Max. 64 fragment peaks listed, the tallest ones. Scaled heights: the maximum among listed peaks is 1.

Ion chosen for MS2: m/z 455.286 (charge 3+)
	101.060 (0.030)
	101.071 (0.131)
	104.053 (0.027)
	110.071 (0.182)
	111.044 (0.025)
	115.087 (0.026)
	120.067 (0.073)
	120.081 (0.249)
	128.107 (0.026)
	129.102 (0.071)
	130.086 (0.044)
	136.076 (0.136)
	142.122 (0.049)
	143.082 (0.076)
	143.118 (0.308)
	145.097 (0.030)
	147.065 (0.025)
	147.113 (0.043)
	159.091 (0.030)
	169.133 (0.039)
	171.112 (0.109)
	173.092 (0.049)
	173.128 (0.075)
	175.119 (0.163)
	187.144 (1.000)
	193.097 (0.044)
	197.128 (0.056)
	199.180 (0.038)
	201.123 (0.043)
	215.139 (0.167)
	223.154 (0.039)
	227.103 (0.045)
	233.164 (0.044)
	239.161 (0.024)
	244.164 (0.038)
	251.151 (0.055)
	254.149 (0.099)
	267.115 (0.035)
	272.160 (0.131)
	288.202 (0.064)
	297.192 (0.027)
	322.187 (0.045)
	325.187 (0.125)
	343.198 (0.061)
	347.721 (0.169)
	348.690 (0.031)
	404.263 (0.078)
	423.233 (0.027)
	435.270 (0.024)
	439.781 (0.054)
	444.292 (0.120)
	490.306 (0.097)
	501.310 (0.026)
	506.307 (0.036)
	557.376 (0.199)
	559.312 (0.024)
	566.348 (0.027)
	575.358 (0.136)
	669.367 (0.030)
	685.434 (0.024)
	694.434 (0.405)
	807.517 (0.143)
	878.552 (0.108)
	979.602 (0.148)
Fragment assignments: {"y1": 175.12, "y2": 288.20, "y3": 444.29, "y4": 557.38, "y5": 694.43, "y5(2+)": 347.72, "y6": 807.52, "y6(2+)": 404.26, "y7": 878.55, "y7(2+)": 439.78, "y8": 979.60, "y8(2+)": 490.31, "y10(2+)": 575.36, "b2": 215.14, "b3": 272.16, "y10-H2O(2+)": 566.35, "b2-H2O": 197.13, "b3-H2O": 254.15, "a2": 187.14, "a3": 244.16, "internal LG-CO": 143.12, "internal TA-CO": 145.10, "internal LG": 171.11, "internal TA": 173.09, "internal LH-CO": 223.15, "internal LH": 251.15, "internal ALH": 322.19, "internal GITA": 343.20, "internal TALH": 423.23, "internal ALHI": 435.27, "imm(H)": 110.07}
First choice: TLGITALHIK[Formyl]LR
P(correct): 90%
Modified residues: formylation on K10 | Molecular formula: C62H110N18O16 | Explained intensity: 71% | Backbone bonds with an ion: 10 of 11 | Protein's organism: Drosophila melanogaster | Neutral mass: 1362.836 Da

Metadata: This sample is of Drosophila melanogaster origin. The protein sample was treated with trypsin for digestion. For these measurements the instrument was Q Exactive and fragmentation was done by HCD.